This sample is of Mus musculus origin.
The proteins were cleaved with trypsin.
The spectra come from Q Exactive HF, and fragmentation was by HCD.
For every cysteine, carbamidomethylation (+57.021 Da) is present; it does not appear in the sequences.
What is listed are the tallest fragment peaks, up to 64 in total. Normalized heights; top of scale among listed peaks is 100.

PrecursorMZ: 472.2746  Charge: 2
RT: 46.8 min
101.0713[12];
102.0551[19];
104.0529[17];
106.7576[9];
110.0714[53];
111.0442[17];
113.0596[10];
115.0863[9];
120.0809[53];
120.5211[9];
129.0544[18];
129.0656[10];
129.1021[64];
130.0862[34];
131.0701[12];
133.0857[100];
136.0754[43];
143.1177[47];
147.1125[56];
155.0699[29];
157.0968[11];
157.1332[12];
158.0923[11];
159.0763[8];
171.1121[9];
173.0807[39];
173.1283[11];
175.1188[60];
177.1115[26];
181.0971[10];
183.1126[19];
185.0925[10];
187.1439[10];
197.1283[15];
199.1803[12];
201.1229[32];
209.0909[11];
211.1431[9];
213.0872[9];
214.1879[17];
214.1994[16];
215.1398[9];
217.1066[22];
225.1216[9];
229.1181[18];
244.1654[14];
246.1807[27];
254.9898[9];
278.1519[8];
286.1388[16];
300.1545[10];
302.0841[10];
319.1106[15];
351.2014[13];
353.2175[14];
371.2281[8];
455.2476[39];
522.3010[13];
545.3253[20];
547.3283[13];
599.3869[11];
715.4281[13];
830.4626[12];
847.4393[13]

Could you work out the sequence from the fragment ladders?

The precursor is at m/z 472.2746, its charge is 2+, and its neutral mass is 942.535 Da.

We read the y series from the C-terminus, starting from water plus a proton (19.018):
y1 147.1125: +128.0947 = K
y2 246.1807: +99.0682 = V
y(n) 545.3253: +299.1446 = perhaps L/I + W (order unknown)
y(n) 715.4281: +170.1028 = perhaps A + V, or G + L/I (order unknown)
y(n) 830.4626: +115.0345 = D
Intact peptide (MH+) less the final y ion: 113.08 = L/I

We read the b series from the N-terminus, starting from a proton (1.007):
b2 229.1181: +228.1108 = perhaps D + L/I, or E + V, or M + P (order unknown)
b3 286.1388: +57.0207 = G

From b 286.1388, y 545.3253 and the neutral mass: 113.09 = L/I

These singly charged ions give only part of the sequence: LDGL{299.1446}VK. Any L could be I.

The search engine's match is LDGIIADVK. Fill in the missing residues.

299.1446 Da is IAD, whose residues add up to 299.148.
Total: 942.539 Da calculated, 942.535 Da from the precursor.

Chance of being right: 0.99
Marked peaks: 129.1021 is y1-H2O+; 130.0862 is y1-NH3+; 147.1125 is y1+; 201.1229 is a2+; 229.1181 is b2+; 246.1807 is y2+; 286.1388 is b3+; 545.3253 is y5+; 715.4281 is y7+; 830.4626 is y8+